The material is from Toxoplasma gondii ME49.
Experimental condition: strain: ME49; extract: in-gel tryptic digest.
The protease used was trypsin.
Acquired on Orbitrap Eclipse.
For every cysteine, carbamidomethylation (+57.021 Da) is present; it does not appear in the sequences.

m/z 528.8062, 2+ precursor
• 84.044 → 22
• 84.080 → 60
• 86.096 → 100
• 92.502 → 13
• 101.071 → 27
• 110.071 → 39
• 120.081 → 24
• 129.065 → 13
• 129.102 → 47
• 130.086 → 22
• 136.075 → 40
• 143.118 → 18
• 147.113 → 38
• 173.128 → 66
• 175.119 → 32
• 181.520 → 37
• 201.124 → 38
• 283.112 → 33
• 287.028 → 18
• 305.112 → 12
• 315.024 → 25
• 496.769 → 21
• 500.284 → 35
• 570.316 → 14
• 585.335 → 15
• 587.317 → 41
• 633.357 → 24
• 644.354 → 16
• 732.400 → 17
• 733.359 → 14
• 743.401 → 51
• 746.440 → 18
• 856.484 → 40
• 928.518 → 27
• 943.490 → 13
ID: SLLGVSPQQK (99%)
Monoisotopic mass: 1055.5975 Da | Error: +0.3 ppm | Intensity explained: 55% | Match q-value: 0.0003 | Protein match: Cullin family protein (TGME49_289310, S8EWW4) | Protein positions: 449-458 | Protein's organism: Toxoplasma gondii | Observed mass: 1055.598 Da | Order not shown by the fragments: S1-L2, G4-V5, P7-Q9
Ions assigned: 86.10: imm(L/I), 173.13: a2, 84.08: imm(K-17), 743.40: y7, 129.10: y1-18, 587.32: y5, 856.48: y8, 147.11: y1, 201.12: b2, 500.28: y4, 101.07: imm(Q), 84.04: imm(Q-17), 130.09: y1-17